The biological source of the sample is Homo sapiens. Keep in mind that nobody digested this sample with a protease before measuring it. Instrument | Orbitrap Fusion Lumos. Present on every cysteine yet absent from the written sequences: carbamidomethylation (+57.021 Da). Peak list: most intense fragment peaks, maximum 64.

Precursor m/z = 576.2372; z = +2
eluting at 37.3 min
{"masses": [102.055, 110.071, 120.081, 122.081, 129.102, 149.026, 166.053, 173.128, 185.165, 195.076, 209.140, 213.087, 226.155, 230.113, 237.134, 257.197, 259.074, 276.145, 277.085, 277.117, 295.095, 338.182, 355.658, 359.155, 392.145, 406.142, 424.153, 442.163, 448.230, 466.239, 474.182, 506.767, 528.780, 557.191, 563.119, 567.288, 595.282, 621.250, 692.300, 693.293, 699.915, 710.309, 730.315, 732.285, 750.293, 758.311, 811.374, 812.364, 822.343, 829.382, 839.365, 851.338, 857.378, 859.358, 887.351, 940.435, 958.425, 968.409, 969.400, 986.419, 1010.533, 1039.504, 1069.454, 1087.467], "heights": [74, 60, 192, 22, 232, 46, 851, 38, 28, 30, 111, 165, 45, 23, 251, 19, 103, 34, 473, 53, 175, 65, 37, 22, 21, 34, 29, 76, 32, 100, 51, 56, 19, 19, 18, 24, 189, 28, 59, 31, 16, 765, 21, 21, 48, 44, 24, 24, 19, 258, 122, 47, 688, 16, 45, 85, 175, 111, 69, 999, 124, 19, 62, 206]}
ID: HVTQEDFEM(+15.99)
Certainty: 99%
Modifications: oxidation on M9
Elemental formula: C48H70N12O19S
Explained intensity: 79%
Cleavages seen: 7 of 8
Observed mass: 1150.460 Da
Order not shown by the fragments: H1-V2
Peak labels: 166.053: y1 +M(+15.99), 295.095: y2 +E, 442.163: y3 +F, 557.191: y4 +D, 237.134: b2 +HV, 338.182: b3 +T, 466.239: b4 +Q, 595.282: b5 +E, 710.309: b6 +D, 355.658: b6 2+, 857.378: b7 +F, 986.419: b8 +E, 277.085: y2-H2O, 424.153: y3-H2O, 750.293: y6-CH4SO, 851.338: y7-CH4SO, 448.230: b4-H2O, 692.300: b6-H2O, 839.365: b7-H2O, 968.409: b8-H2O, 969.400: b8-NH3, 209.140: a2, 567.288: a5, 829.382: a7, 958.425: a8, 230.113: int(TQ), 277.117: int(FE), 359.155: int(TQE), 392.145: int(EDF), 474.182: int(TQED), 102.055: Imm-E, 110.071: Imm-H, 120.081: Imm-F